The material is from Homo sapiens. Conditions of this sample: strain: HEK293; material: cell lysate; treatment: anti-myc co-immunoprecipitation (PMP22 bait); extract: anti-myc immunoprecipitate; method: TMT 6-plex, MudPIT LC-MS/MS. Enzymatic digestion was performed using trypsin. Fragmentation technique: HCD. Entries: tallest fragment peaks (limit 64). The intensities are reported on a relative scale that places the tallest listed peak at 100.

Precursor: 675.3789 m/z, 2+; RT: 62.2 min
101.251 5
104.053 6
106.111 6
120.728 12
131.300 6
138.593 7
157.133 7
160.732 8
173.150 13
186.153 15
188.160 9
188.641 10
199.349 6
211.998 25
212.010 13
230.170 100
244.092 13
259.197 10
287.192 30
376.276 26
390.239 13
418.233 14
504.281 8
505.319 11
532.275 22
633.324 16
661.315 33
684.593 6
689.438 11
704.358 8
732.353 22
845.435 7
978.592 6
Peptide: (tmt)-GMNEALEK(tmt), secure, 99%
Mods: a TMT 6/10/11-plex tag on the N-terminus and a TMT 6/10/11-plex tag on K8
Calculated mass: 1348.7426 Da
Precursor mass error: +0.5 ppm
Matched intensity: 69%
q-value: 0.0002
Source protein: Neurofilament light polypeptide (NEFL, P07196)
Residues: 324-331
Organism: Homo sapiens
Neutral mass: 1348.743 Da
Stretches of unproven order: none
Assigned peaks:
y1: 376.276
y2: 505.319
y4: 689.438
b1: 287.192
b2: 418.233
b3: 532.275
b4: 661.315
b5: 732.353
b6: 845.435
a1: 259.197
a2: 390.239
a3: 504.281
a4: 633.324
a5: 704.358
int. NE: 244.092
immonium M: 104.053
tag ion: 230.170